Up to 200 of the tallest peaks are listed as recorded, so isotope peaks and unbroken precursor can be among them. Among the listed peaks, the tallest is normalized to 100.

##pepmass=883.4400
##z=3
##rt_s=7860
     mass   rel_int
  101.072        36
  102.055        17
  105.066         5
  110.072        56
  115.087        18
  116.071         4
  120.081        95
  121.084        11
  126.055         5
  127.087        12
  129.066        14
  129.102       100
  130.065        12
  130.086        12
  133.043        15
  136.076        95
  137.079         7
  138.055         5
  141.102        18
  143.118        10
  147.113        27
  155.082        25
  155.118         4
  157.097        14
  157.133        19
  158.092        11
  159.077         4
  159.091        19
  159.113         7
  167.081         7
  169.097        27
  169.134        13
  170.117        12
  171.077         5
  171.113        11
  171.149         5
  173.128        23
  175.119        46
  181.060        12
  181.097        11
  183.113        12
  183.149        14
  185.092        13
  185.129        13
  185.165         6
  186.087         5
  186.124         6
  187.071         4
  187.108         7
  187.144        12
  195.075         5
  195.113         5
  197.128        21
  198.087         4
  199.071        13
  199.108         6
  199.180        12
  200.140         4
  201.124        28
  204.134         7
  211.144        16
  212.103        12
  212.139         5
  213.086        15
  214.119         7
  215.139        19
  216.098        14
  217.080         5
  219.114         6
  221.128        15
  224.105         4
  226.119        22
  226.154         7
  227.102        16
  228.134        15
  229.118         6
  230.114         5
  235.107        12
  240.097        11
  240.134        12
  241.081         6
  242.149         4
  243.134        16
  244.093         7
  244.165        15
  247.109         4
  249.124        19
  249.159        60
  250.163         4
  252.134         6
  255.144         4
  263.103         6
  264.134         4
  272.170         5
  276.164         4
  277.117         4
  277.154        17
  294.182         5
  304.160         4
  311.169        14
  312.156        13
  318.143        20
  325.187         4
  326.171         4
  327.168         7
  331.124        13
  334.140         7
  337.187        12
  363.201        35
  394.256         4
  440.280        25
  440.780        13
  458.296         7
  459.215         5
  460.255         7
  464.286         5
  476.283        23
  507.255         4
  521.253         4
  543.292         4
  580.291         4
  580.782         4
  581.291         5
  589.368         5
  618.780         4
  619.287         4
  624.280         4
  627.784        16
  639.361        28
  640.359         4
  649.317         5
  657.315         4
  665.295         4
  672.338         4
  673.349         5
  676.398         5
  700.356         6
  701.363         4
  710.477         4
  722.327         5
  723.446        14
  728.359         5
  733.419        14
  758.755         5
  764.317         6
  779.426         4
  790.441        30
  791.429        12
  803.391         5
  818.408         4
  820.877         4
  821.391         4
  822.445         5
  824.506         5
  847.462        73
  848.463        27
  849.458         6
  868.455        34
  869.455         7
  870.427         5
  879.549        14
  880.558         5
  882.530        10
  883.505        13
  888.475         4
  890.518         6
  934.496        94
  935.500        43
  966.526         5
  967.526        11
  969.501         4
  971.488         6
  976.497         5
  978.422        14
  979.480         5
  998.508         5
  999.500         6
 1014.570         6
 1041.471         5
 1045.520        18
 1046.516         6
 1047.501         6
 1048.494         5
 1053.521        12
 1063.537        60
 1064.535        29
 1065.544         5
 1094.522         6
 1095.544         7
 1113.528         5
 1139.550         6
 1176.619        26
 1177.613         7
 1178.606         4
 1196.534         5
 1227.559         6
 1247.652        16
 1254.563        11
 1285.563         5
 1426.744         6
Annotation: y(1)+ = 175.119; y(2)+ = 276.164; y(3)+ = 363.201; y(4)+ = 476.283; y(5)+ = 589.368; y(6)+ = 676.398; y(7)+ = 733.419; y(8)+ = 790.441; y(9)+ = 847.462; y(10)+ = 934.496; y(11)+ = 1063.537; y(12)+ = 1176.619; y(13)+ = 1247.652; b(2)+ = 277.154; b(10)+ = 1139.550; b(11)+ = 1254.563; b(11)++ = 627.784; y(1)-NH3+ = 158.092; y(11)-H2O+ = 1045.520; b(7)-H2O+ = 818.408; b(11)-H2O++ = 618.780; a(2)+ = 249.159; internal-SQD = 331.124; internal-DFA = 334.140; Q immonium = 101.072; E immonium = 102.055; F immonium = 120.081; Y immonium = 136.076; F immonium M+1 = 121.084; Y immonium M+1 = 137.079; a(2)+ M+1 = 250.163; b(11)-H2O++ M+1 = 619.287; y(9)+ M+1 = 848.463; y(10)+ M+1 = 935.500; y(11)-H2O+ M+1 = 1046.516; y(11)+ M+1 = 1064.535; y(11)+ M+2 = 1065.544; y(12)+ M+1 = 1177.613
Match: LYSQDKTGM[+15.9949]VDFALESGGGSILSTR (90%)
PTMs: oxidation on M9
Formula: C113H182N30O41S
Theoretical neutral mass: 2647.2799 Da
Error: +6.9 ppm
Backbone bonds with an ion: 16 of 24
Taxon: Homo sapiens
Neutral mass: 2647.298 Da

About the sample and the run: The origin of the sample is Homo sapiens. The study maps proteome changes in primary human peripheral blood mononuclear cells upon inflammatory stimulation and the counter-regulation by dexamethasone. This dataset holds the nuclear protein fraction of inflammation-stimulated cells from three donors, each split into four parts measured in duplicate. Experimental condition: material: peripheral blood mononuclear cells; treatment: inflammatory stimulation; extract: nuclear proteins; method: Q Exactive LC-MS/MS. The protease used was trypsin. Fragmentation type: HCD.